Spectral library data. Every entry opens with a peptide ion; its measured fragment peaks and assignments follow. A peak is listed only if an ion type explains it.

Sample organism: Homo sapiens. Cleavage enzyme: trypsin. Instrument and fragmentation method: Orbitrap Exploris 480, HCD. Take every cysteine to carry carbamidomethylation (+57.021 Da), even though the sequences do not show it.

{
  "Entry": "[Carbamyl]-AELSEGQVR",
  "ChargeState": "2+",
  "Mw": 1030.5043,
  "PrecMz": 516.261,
  "peakList": {"675.34": [100, "y6"], "244.09": [49, "b2"], "788.42": [37, "y7"], "459.27": [36, "y4"], "175.12": [27, "y1"], "588.31": [26, "y5"], "917.46": [8, "y8"], "183.11": [7, "internal-LS-H2O"], "357.17": [7, "b3"], "274.19": [6, "y2"], "216.10": [5, "a2"], "217.08": [5, "internal-SE"], "201.12": [5, "internal-LS"], "329.18": [4, "a3"], "657.33": [4, "y6-H2O"], "199.07": [4, "internal-SE-H2O"], "658.32": [4, "y6-NH3"], "899.46": [3, "y8-H2O"], "257.16": [3, "y2-NH3"], "173.13": [3, "internal-LS-CO"], "770.42": [3, "y7-H2O"], "158.09": [3, "y1-NH3"], "402.16": [3, "internal-SEGQ"], "426.19": [3, "b4-H2O"], "186.09": [3, "internal-GQ"], "570.30": [3, "y5-H2O"], "189.09": [2, "internal-SE-CO"], "402.24": [2, "y3"]}
}
P(correct): 85%

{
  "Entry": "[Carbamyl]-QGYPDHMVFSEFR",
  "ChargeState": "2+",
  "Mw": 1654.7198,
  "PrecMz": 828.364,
  "peakList": {"1264.57": [100, "y10"], "229.09": [73, "b2"], "915.43": [47, "y7"], "136.08": [46, "Y immonium"], "784.40": [40, "y6"], "175.12": [39, "y1"], "1052.49": [39, "y8"], "322.19": [38, "y2"], "685.33": [33, "y5"], "172.07": [31, "b1"], "120.08": [30, "F immonium"], "1167.51": [21, "y9"], "350.15": [16, "internal-PDH"], "212.07": [13, "b2-NH3"], "538.26": [13, "y4"], "213.09": [13, "internal-PD"], "364.16": [10, "a3"], "1484.67": [9, "y12"], "144.08": [9, "a1"], "158.09": [8, "y1-NH3"], "481.19": [7, "internal-PDHM"], "185.09": [6, "internal-PD-CO"]}
}
P(correct): 85%